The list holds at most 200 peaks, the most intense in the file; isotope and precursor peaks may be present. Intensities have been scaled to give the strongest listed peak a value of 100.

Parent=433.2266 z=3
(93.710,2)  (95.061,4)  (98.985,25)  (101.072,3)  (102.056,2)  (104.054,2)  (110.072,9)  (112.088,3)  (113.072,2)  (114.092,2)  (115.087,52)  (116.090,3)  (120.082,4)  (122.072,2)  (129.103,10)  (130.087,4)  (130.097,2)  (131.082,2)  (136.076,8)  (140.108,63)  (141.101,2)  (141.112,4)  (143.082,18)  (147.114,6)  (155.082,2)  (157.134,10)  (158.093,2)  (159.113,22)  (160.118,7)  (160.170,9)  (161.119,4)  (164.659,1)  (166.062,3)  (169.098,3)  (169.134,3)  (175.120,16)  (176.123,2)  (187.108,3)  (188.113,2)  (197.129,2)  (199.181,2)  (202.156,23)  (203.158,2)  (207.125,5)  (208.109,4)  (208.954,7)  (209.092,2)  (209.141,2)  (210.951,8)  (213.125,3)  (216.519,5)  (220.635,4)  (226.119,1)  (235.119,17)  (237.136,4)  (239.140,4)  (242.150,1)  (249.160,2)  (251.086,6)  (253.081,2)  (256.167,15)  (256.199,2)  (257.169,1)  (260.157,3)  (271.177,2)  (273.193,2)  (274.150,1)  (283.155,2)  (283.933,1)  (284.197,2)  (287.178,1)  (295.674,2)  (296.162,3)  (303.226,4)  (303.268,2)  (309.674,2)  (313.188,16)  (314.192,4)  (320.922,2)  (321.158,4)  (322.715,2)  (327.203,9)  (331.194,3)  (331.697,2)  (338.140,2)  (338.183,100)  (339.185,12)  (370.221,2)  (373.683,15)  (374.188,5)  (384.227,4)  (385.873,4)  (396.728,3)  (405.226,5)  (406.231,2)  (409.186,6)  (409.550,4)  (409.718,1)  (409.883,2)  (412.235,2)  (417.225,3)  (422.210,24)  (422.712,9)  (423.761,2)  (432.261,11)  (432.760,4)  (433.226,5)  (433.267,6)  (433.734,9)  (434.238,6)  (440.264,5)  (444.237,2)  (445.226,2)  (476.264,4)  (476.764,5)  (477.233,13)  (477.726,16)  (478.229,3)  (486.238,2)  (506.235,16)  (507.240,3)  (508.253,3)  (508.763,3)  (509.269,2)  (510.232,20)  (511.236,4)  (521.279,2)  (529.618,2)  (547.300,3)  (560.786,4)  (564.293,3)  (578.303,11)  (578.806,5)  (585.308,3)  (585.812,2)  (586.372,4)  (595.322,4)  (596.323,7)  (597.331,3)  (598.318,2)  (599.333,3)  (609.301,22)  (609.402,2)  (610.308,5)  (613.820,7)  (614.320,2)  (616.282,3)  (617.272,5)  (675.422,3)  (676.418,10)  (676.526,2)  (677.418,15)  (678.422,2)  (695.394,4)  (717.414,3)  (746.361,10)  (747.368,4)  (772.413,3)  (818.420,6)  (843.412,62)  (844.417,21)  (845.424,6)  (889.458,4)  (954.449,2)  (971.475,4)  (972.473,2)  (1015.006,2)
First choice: AAK(prop)QPHVGDYR - 90%
Elemental formula: C57H88N18O17
Share of listed intensity explained: 55%
Cleavages seen: 9 of 10
Organism: Homo sapiens
Precursor neutral mass: 1296.658 Da
Stretches of unproven order: G8-D9
Fragment assignments:
101.072,Q immonium
110.072,H immonium
112.088,R-NH3 immonium
115.087,a2
116.090,a2 iso1
136.076,Y immonium
143.082,b2
158.093,y1-NH3
175.120,y1
176.123,y1 iso1
207.125,internal PH-CO
209.141,internal HV-CO
226.119,internal QP
235.119,internal PH
237.136,internal HV
256.167,internal AK(prop)
257.169,internal AK(prop) iso1
313.188,internal K(prop)Q
314.192,internal K(prop)Q iso1
321.158,y2-NH3
327.203,b3
338.183,y2
339.185,y2 iso1
373.683,y6^2+
374.188,y6^2+ iso1
384.227,internal AK(prop)Q
385.873,y9^3+
409.186,internal HVGD
409.550,y10^3+
409.883,y10^3+ iso1
422.210,y7^2+
422.712,y7^2+ iso1
433.226,precursor^3+
477.233,y8-H2O^2+
477.726,y8-NH3^2+
478.229,y8-NH3^2+ iso1
486.238,y8^2+
506.235,internal PHVGD
507.240,internal PHVGD iso1
510.232,y4
511.236,y4 iso1
547.300,internal K(prop)QPH
578.303,y9^2+
578.806,y9^2+ iso1
609.301,y5
610.308,y5 iso1
613.820,y10^2+
614.320,y10^2+ iso1
746.361,y6
747.368,y6 iso1
843.412,y7
844.417,y7 iso1
845.424,y7 iso2
954.449,y8-NH3
971.475,y8
972.473,y8 iso1

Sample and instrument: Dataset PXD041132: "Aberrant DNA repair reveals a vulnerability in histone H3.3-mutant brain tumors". The sample was prepared from Homo sapiens. Sample conditions: strain: U2OS; material: cells (histone gel bands from total extract). The protease used was trypsin. Acquisition: HCD on Q Exactive HF.